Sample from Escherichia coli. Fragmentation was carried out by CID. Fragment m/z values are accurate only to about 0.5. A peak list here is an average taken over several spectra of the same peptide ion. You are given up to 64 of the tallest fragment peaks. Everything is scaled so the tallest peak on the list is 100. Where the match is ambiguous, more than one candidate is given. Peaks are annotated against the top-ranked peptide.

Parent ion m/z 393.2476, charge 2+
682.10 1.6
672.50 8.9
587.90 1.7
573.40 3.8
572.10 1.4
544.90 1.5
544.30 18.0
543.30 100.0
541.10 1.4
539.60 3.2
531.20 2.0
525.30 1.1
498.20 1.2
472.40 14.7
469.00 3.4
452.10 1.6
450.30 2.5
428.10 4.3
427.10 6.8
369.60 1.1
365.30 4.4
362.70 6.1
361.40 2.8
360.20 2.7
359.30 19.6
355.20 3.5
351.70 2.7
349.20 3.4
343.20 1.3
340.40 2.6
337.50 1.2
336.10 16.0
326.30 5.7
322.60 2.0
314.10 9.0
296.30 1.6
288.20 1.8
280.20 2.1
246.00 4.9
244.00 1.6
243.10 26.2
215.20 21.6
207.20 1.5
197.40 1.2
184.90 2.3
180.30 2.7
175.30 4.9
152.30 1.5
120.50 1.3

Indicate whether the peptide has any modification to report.
Negative.

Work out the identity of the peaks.
a2+: 215.20
b2+: 243.10
y2+: 246.00
b3+: 314.10
y3+: 359.30
y3+ 13C: 360.20
b4+: 427.10
y4+: 472.40
y5+: 543.30
y5+ 13C: 544.30
y6+: 672.50

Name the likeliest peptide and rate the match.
{"LEAILAR": "90%", "LEALLAR": "10%"}

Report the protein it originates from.
DNA-binding transcriptional activator MhpR (mhpR, P77569), residues 185 to 191 (shared; other genes: 1).